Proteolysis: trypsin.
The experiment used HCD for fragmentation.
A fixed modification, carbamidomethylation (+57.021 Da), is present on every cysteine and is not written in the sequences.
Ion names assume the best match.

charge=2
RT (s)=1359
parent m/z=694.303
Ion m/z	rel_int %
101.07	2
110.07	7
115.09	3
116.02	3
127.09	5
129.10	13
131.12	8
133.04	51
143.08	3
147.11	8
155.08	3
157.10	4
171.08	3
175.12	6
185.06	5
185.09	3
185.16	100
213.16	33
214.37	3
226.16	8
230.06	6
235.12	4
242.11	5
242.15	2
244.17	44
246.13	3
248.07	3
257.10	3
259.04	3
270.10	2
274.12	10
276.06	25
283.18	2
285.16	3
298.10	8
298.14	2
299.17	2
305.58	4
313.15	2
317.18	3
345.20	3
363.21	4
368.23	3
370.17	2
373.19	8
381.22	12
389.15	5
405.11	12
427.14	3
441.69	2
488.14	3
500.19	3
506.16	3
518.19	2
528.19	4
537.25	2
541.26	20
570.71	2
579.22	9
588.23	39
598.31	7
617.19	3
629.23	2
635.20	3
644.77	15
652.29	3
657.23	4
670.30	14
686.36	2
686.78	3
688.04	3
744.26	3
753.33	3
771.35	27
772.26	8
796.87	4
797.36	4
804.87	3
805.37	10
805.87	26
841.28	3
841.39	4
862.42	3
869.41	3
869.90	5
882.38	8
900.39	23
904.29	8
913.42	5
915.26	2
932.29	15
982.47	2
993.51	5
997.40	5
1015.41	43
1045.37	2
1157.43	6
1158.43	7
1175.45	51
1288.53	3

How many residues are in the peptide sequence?
Residue count: 11.

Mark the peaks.
147.11: y1
244.17: y2
381.22: y3
541.26: y4
670.30: y5
771.35: y6
900.39: y7
1015.41: y8
1175.45: y9
588.23: y9++
1288.53: y10
644.77: y10++
213.16: b2
373.19: b3
129.10: y1-H2O
226.16: y2-H2O
363.21: y3-H2O
652.29: y5-H2O
753.33: y6-H2O
882.38: y7-H2O
441.69: y7-H2O++
997.40: y8-H2O
1157.43: y9-H2O
1158.43: y9-NH3
579.22: y9-H2O++
185.16: a2
235.12: int HP
246.13: int LC-CO
248.07: int CD-CO
270.10: int CH-CO
274.12: int LC
276.06: int CD
298.10: int CH
389.15: int LCD
405.11: int CDE
427.14: int ECH
506.16: int CDET
518.19: int LCDE
528.19: int TECH
110.07: H immonium
133.04: C(cam) immonium

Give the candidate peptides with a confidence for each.
VLCDETECHPK (confidence 99%)

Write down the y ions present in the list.
y1, y2, y3, y4, y5, y6, y7, y8, y9 and y10.

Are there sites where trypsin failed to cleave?
No missed cleavages.

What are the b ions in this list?
b2 and b3.